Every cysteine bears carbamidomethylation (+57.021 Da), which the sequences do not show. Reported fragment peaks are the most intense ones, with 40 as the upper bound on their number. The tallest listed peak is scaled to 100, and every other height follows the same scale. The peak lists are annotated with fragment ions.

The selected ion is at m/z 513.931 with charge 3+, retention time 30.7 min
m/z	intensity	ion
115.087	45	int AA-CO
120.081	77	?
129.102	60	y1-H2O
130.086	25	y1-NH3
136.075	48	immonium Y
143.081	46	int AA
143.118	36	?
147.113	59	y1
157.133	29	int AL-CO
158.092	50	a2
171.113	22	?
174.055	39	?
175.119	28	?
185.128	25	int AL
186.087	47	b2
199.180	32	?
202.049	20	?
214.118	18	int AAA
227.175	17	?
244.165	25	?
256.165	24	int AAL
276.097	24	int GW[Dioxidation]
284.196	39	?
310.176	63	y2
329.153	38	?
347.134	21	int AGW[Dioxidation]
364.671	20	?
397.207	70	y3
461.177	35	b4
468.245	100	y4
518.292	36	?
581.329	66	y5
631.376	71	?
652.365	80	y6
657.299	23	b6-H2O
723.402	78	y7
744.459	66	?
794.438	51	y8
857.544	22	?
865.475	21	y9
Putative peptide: NAGW[Dioxidation]LTAAAALASYK (85%)
Modified residues: dioxidation on W4
Intensity explained: 65%
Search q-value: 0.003
Protein: Pyrophosphate--fructose 6-phosphate 1-phosphotransferase (pfp, A3DCA6)
Position in protein: 192-206
Protein's organism: Acetivibrio thermocellus
Residues the ladder does not order: N1-A2, G3-W4, L5-T6

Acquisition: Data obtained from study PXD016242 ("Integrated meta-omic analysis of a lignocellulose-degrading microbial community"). Conditions of this sample: organism: SEM1b microbial consortium (Ruminiclostridium thermocellum, Coprothermobacter proteolyticus, Methanothermobacter thermautotrophicus and others); material: cells from culture; medium: spruce cellulose medium; time: 18 h. Proteins were subjected to digestion with trypsin. The instrument was Q Exactive, and the fragmentation method was HCD.